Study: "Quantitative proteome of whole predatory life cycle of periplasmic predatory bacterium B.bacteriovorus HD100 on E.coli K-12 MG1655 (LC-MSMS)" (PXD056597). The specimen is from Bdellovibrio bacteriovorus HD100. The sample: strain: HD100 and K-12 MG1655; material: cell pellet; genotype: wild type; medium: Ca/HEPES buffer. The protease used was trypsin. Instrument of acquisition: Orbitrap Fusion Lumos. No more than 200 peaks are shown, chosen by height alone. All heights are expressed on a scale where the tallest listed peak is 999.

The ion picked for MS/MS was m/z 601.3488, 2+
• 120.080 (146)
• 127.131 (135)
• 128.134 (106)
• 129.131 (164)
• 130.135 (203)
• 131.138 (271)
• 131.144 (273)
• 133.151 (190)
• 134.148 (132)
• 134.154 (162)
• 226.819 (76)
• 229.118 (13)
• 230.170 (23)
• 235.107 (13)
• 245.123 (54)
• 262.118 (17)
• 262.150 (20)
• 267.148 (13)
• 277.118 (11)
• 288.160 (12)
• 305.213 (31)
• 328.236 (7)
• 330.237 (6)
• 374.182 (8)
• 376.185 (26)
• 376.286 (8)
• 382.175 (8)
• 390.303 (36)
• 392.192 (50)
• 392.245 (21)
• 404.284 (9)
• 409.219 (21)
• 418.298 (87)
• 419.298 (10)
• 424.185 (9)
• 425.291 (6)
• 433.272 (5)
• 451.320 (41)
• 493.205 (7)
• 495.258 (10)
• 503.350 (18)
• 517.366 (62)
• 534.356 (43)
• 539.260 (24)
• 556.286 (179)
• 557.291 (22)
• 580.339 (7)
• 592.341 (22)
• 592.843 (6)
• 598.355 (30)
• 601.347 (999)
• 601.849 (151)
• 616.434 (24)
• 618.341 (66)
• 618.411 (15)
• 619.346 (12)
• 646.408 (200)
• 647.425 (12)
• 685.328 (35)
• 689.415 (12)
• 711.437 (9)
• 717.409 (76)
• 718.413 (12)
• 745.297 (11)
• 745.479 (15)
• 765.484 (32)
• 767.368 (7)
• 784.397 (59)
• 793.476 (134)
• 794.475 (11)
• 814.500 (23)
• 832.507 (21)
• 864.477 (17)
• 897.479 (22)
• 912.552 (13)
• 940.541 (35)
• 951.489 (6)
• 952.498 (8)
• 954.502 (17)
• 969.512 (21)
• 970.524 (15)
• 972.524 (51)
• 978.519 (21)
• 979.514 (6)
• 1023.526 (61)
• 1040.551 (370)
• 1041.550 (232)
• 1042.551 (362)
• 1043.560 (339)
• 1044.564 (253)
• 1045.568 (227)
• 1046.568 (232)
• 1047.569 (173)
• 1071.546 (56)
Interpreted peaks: prec++ = 601.347; reporter ion = 131.144; reporter ion = 131.138; reporter ion = 130.135; b3 = 646.408; reporter ion = 133.151; y4 = 556.286; reporter ion = 129.131; reporter ion = 134.154; prec++ M+1 = 601.849; Imm-F = 120.080; reporter ion = 127.131; b4 = 793.476; reporter ion = 134.148; reporter ion = 128.134; b1 = 418.298; b2 = 517.366; y6 = 784.397; y2-NH3 = 245.123; y3-NH3 = 392.192; a1 = 390.303; b5 = 940.541; y5 = 685.328; a4 = 765.484; intact tag = 305.213; internal VEF = 376.185; y4-NH3 = 539.260; y4 M+1 = 557.291; prec-H2O++ = 592.341; y3 = 409.219; y2 = 262.150; a3 = 618.411; a5 = 912.552; b4 M+1 = 794.475; b1 M+1 = 419.298; internal EFF = 424.185; internal FFS = 382.175; y6-NH3 = 767.368; prec-H2O++ M+1 = 592.843
Call: [+304.2071]-LVEFFSR 0.99
Molecular formula: C51[13C]7H89N11[15N]2O14
Mass error: +0.2 ppm
Bonds covered: 5 of 6
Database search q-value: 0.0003
Source protein: Flp pilus assembly protein TadA (TadA, Q6MRH3)
Location: 114-120
Probably co-isolated: [+304.2071]-SPEVFNLIM[+15.9949]K[+304.2071] (3+), giving y1 = 451.320; y2 = 598.355; b3 = 618.341; y3 = 711.437; b4 = 717.409; b5 = 864.477; b6 = 978.519